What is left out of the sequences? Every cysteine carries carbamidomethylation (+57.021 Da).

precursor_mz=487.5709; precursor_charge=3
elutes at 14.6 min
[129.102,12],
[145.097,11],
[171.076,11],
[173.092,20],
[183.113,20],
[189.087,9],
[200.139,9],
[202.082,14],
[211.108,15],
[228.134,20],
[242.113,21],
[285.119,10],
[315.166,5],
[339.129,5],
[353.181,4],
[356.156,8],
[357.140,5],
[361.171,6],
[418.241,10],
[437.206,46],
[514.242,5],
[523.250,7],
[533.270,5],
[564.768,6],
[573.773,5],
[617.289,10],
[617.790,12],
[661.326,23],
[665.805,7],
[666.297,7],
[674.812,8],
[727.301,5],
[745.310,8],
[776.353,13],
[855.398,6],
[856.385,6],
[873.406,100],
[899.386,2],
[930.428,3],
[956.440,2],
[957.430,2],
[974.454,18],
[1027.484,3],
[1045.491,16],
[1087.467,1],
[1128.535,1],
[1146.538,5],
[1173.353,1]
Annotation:
129.102 → y(1)-H2O
145.097 → int TA-CO
171.076 → int ST-H2O
173.092 → int TA
189.087 → int ST
200.139 → a(2)
202.082 → int NS
211.108 → b(2)-NH3
228.134 → b(2)
315.166 → b(3)
361.171 → int STAT
418.241 → y(3)
437.206 → y(7)^2
514.242 → y(9)-H2O^2
523.250 → y(9)^2
533.270 → y(4)
564.768 → y(10)-H2O^2
573.773 → y(10)^2
617.289 → y(11)^2
617.790 → y(11)^2 isotope
661.326 → y(5)
727.301 → int PDQDRD
776.353 → y(6)
855.398 → y(7)-H2O
856.385 → y(7)-NH3
873.406 → y(7)
956.440 → y(8)-H2O
957.430 → y(8)-NH3
974.454 → y(8)
1027.484 → y(9)-H2O
1045.491 → y(9)
1128.535 → y(10)-H2O
1146.538 → y(10)
Candidate: INSTATPDQDRDK
Confidence: almost certain
Formula: C58H97N19O25; Calculated monoisotopic mass: 1459.6903 Da; Precursor mass error: +0.4 ppm; Matched intensity: 80%; Backbone bonds with an ion: 9 of 12; From protein: STE20-like serine/threonine-protein kinase (SLK, Q9H2G2); Protein's organism: Homo sapiens; Neutral mass: 1459.691 Da

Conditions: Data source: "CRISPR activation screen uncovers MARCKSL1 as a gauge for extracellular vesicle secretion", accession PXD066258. Sample species: Homo sapiens. Proteolysis was carried out with trypsin. Tandem mass spectra were obtained by HCD.